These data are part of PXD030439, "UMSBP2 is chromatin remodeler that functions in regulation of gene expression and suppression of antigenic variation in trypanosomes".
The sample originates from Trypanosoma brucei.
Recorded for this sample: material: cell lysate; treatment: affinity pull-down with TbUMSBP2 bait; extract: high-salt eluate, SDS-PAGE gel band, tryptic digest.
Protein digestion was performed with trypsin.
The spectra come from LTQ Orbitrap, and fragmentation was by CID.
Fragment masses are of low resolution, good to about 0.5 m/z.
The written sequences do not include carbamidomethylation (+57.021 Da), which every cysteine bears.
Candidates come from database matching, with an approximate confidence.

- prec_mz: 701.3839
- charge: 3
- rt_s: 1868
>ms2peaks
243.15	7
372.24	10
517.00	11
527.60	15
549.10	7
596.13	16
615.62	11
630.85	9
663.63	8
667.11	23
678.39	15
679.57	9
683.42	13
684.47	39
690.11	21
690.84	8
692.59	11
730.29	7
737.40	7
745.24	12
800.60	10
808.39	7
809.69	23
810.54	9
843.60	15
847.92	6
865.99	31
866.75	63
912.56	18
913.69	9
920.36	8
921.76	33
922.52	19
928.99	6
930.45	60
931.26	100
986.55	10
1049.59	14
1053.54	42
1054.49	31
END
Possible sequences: {"NKEIEQVAHPILSAYYVK": "firm, 99%"}
Modified residues: none | Formula: C97H152N24O28 | Monoisotopic mass: 2101.1208 Da | Explained intensity: 48% | Species: Trypanosoma brucei | Precursor neutral mass: 2101.130 Da
Identified fragments: 843.60 -> y7+; 1053.54 -> y9+; 527.60 -> y9++; 596.13 -> y10++; 745.24 -> y13++; 809.69 -> y14++; 865.99 -> y15++; 930.45 -> y16++; 663.63 -> y17+++; 243.15 -> b2+; 372.24 -> b3+; 912.56 -> b8+; 1049.59 -> b9+; 847.92 -> b15++; 928.99 -> b16++; 800.60 -> y14-H2O++; 921.76 -> y16-H2O++; 913.69 -> b8+ iso1; 1054.49 -> y9+ iso1